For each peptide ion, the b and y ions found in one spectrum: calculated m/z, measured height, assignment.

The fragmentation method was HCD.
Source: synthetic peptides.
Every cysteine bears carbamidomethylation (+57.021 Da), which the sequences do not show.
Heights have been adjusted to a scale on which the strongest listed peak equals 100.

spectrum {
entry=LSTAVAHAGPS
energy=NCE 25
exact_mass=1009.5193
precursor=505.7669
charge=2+
"mass/charge","Abundance","Annotation"
"106.0499","1","y1"
"201.1234","65","b2"
"203.1026","28","y2"
"260.1241","10","y3"
"302.1711","7","b3"
"319.6665","6","y7^2+"
"331.1612","8","y4"
"373.2082","13","b4"
"404.7192","2","b9^2+"
"405.7089","47","y9^2+"
"449.2249","9","y10^2+"
"453.2456","2","b10^2+"
"468.2201","22","y5"
"472.2766","8","b5"
"539.2573","72","y6"
"543.3137","2","b6"
"638.3256","99","y7"
"680.3726","4","b7"
"709.3628","74","y8"
"751.4097","3","b8"
"808.4312","15","b9"
"810.4105","100","y9"
"897.4424","53","y10"
}

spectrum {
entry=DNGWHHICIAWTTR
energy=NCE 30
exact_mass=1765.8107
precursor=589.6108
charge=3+
"mass/charge","Abundance","Annotation"
"175.1190","19","y1"
"230.0771","25","b2"
"276.1666","5","y2"
"287.0986","11","b3"
"454.2263","4","y7^2+"
"510.7089","59","b8^2+"
"563.2936","88","y4"
"567.2509","8","b9^2+"
"579.2979","37","y9^2+"
"602.7695","7","b10^2+"
"634.3307","100","y5"
"647.8273","64","y10^2+"
"740.8669","7","y11^2+"
"747.2958","17","b6"
"769.3777","63","y12^2+"
"860.3798","17","b7"
"907.4454","59","y7"
"1020.5295","17","y8"
"1157.5884","12","y9"
}

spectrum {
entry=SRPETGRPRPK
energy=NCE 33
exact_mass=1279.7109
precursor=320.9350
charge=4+
"mass/charge","Abundance","Annotation"
"244.1404","100","b2"
"244.1656","33","y2"
"355.7246","55","y6^2+"
"406.2485","78","y7^2+"
"470.7698","67","y8^2+"
"497.3195","73","y4"
}

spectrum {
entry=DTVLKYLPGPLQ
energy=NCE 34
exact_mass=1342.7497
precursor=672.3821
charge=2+
"mass/charge","Abundance","Annotation"
"147.0764","31","y1"
"217.0819","20","b2"
"260.1605","4","y2"
"316.1503","38","b3"
"357.2133","23","y3"
"414.2347","8","y4"
"417.2420","2","b7^2+"
"429.2344","25","b4"
"465.7684","2","b8^2+"
"511.2875","100","y5"
"542.8055","5","b10^2+"
"557.3293","8","b5"
"599.3475","1","b11^2+"
"624.3715","6","y6"
"720.3926","32","b6"
"833.4767","48","b7"
"915.5298","8","y8"
"930.5295","2","b8"
"987.5510","69","b9"
"1028.6139","8","y9"
"1084.6038","2","b10"
"1127.6823","2","y10"
"1197.6877","5","b11"
}

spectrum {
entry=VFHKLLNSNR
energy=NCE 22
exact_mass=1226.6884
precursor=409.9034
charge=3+
"mass/charge","Abundance","Annotation"
"175.1190","1","y1"
"188.6006","1","y3^2+"
"245.6221","1","y4^2+"
"247.1441","8","b2"
"256.6526","1","b4^2+"
"289.1619","1","y2"
"302.1641","1","y5^2+"
"313.1947","1","b5^2+"
"358.7061","1","y6^2+"
"369.7367","4","b6^2+"
"376.1939","6","y3"
"384.2030","2","b3"
"422.7536","10","y7^2+"
"426.7581","1","b7^2+"
"470.2742","1","b8^2+"
"490.2368","10","y4"
"491.2831","100","y8^2+"
"512.2980","1","b4"
"564.8173","38","y9^2+"
"603.3209","4","y5"
"625.3820","1","b5"
"716.4050","6","y6"
"738.4661","1","b6"
"844.4999","3","y7"
}

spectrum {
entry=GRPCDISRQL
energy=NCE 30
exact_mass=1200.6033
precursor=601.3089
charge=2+
"mass/charge","Abundance","Annotation"
"132.1019","4","y1"
"214.1299","48","b2"
"260.1605","7","y2"
"471.7323","47","b8^2+"
"494.7477","71","y8^2+"
"503.2936","16","y4"
"535.7617","37","b9^2+"
"586.2402","81","b5"
"616.3777","73","y5"
"699.3243","19","b6"
"731.4046","17","y6"
"786.3563","13","b7"
"891.4353","11","y7"
"988.4880","100","y8"
}

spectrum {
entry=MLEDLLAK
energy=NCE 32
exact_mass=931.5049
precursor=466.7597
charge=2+
"mass/charge","Abundance","Annotation"
"147.1128","12","y1"
"218.1499","31","y2"
"245.1318","19","b2"
"331.2340","21","y3"
"374.1744","1","b3"
"401.2395","2","y7^2+"
"444.3181","23","y4"
"489.2014","2","b4"
"559.3450","25","y5"
"602.2854","1","b5"
"688.3876","100","y6"
"801.4716","62","y7"
}

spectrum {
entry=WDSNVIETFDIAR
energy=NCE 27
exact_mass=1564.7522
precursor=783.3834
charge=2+
"mass/charge","Abundance","Annotation"
"175.1190","4","y1"
"246.1561","6","y2"
"302.1135","17","b2"
"359.2401","9","y3"
"389.1456","7","b3"
"474.2671","7","y4"
"503.1885","9","b4"
"532.2928","1","y9^2+"
"602.2569","22","b5"
"621.3355","11","y5"
"632.8303","1","y11^2+"
"715.3409","5","b6"
"722.3832","27","y6"
"844.3835","1","b7"
"851.4258","58","y7"
"945.4312","1","b8"
"964.5098","100","y8"
"1063.5782","17","y9"
"1177.6212","10","y10"
"1207.5266","1","b10"
"1264.6532","23","y11"
"1379.6802","10","y12"
"1391.6478","1","b12"
}

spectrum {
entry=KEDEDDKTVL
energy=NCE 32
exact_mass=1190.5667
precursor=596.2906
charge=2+
"mass/charge","Abundance","Annotation"
"132.1019","13","y1"
"231.1703","44","y2"
"258.1448","10","b2"
"332.2180","4","y3"
"373.1718","18","b3"
"430.6852","6","b7^2+"
"460.3130","10","y4"
"481.2091","58","b8^2+"
"502.2144","10","b4"
"530.7433","58","b9^2+"
"575.3399","10","y5"
"617.2413","37","b5"
"690.3668","5","y6"
"732.2682","69","b6"
"819.4094","10","y7"
"860.3632","100","b7"
"934.4364","21","y8"
"961.4109","33","b8"
"1060.4794","9","b9"
"1063.4790","19","y9"
}

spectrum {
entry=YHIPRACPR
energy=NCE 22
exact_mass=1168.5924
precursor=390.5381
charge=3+
"mass/charge","Abundance","Annotation"
"175.1190","5","y1"
"301.1295","30","b2"
"378.7003","38","y6^2+"
"414.2136","7","b3"
"435.2423","100","y7^2+"
"503.2395","5","y4"
"503.7718","32","y8^2+"
}

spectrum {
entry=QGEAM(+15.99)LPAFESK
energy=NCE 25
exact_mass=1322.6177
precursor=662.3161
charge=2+
"mass/charge","Abundance","Annotation"
"147.1128","3","y1"
"186.0873","6","b2"
"234.1448","21","y2"
"315.1299","10","b3"
"363.1874","10","y3"
"386.1670","4","b4"
"469.7362","4","y8^2+"
"505.2548","5","y9^2+"
"510.2558","8","y4"
"533.2025","3","b5"
"569.7761","1","y10^2+"
"581.2930","4","y5"
"598.2868","1","y11^2+"
"646.2865","9","b6"
"678.3457","100","y6"
"743.3392","1","b7"
"791.4298","33","y7"
"814.3763","2","b8"
"938.4652","14","y8"
"961.4448","2","b9"
"1009.5023","15","y9"
"1090.4874","3","b10"
"1138.5449","4","y10"
"1177.5194","1","b11"
"1195.5664","4","y11"
}

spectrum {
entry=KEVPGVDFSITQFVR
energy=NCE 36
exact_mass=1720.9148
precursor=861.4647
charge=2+
"mass/charge","Abundance","Annotation"
"175.1190","12","y1"
"258.1448","17","b2"
"274.1874","3","y2"
"357.2133","29","b3"
"421.2558","2","y3"
"511.2875","2","b5"
"549.3143","5","y4"
"610.3559","2","b6"
"650.3621","10","y5"
"683.3617","11","y12^2+"
"763.4461","4","y6"
"850.4781","20","y7"
"997.5466","39","y8"
"1112.5735","29","y9"
"1211.6418","7","y10"
"1268.6633","23","y11"
"1365.7162","100","y12"
"1464.7845","5","y13"
"1593.8271","3","y14"
}